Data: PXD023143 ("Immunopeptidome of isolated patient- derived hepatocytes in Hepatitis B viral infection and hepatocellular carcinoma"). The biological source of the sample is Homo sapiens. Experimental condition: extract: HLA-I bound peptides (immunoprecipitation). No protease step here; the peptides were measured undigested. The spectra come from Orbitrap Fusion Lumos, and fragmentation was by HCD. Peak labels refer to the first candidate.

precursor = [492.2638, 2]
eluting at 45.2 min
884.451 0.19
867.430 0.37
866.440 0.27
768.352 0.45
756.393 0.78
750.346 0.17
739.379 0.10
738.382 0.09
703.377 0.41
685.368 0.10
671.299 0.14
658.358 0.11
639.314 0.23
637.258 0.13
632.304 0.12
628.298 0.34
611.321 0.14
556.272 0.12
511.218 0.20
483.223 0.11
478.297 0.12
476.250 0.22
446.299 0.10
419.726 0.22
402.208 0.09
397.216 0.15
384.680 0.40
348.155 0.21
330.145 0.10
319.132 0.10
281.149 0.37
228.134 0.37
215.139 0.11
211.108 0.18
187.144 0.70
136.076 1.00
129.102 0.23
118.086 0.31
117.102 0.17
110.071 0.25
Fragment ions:
118.086	y1
136.076	imm. Y
211.108	b2-17
228.134	b2
281.149	y2
330.145	int. PSY-18
348.155	int. PSY
476.250	int. KPSY
511.218	int. PSYY
628.298	y5
685.368	b6-18
703.377	b6
738.382	y6-18
756.393	y6
866.440	b7
867.430	y7-17
884.451	y7
Peptide matches:
1) VQKPSYYV (99%)
Chemical formula: C47H70N10O13 | Theoretical neutral mass: 982.5124 Da | Explained intensity: 55% | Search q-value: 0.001 | From protein: Perilipin-2 (PLIN2, Q99541) | Residues: 211-218